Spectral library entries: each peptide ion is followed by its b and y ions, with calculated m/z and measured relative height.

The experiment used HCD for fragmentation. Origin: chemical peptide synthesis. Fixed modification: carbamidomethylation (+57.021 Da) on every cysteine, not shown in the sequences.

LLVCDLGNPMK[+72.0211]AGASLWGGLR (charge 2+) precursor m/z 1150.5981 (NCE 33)
mz 175.119 intens 682 [y1] / mz 227.175 intens 455 [b2] / mz 402.246 intens 141 [y4] / mz 916.500 intens 686 [y9] / mz 987.537 intens 638 [y10] /
mz 1187.653 intens 308 [y11] / mz 1415.746 intens 999 [y13] / mz 1529.789 intens 173 [y14] / mz 1586.811 intens 200 [y15]

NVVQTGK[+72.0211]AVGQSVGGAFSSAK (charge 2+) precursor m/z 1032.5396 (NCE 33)
mz 147.113 intens 100 [y1] / mz 214.119 intens 884 [b2] / mz 218.150 intens 78 [y2] / mz 305.182 intens 114 [y3] / mz 313.187 intens 430 [b3] /
mz 392.214 intens 218 [y4] / mz 441.246 intens 59 [b4] / mz 539.282 intens 292 [y5] / mz 542.293 intens 62 [b5] / mz 610.320 intens 95 [y6] /
mz 667.341 intens 225 [y7] / mz 724.362 intens 624 [y8] / mz 799.431 intens 118 [b7] / mz 823.431 intens 192 [y9] / mz 870.468 intens 149 [b8] /
mz 910.463 intens 414 [y10] / mz 969.536 intens 65 [b9] / mz 1038.521 intens 93 [y11] / mz 1095.543 intens 999 [y12] / mz 1194.611 intens 391 [y13] /
mz 1265.648 intens 436 [y14] / mz 1465.765 intens 85 [y15] / mz 1522.786 intens 197 [y16] / mz 1623.834 intens 250 [y17]

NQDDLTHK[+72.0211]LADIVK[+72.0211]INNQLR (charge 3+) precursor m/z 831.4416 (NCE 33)
mz 175.119 intens 233 [y1] / mz 243.109 intens 257 [b2] / mz 288.203 intens 96 [y2] / mz 358.136 intens 36 [b3] / mz 416.262 intens 60 [y3] /
mz 473.163 intens 39 [b4] / mz 479.277 intens 47 [y7²⁺] / mz 512.738 intens 87 [b8²⁺] / mz 530.305 intens 159 [y4] / mz 569.280 intens 42 [b9²⁺] /
mz 604.799 intens 41 [b10²⁺] / mz 644.347 intens 706 [y5] / mz 662.312 intens 268 [b11²⁺] / mz 757.432 intens 881 [y6] / mz 768.389 intens 39 [b13²⁺] /
mz 824.353 intens 91 [b7] / mz 957.548 intens 999 [y7] / mz 1024.469 intens 160 [b8] / mz 1056.616 intens 531 [y8] / mz 1125.608 intens 35 [y18²⁺] /
mz 1137.553 intens 121 [b9] / mz 1169.700 intens 122 [y9] / mz 1208.591 intens 106 [b10] / mz 1284.727 intens 137 [y10] / mz 1323.618 intens 403 [b11] /
mz 1355.764 intens 137 [y11] / mz 1436.702 intens 125 [b12] / mz 1468.848 intens 66 [y12] / mz 1535.770 intens 140 [b13] / mz 1668.964 intens 42 [y13]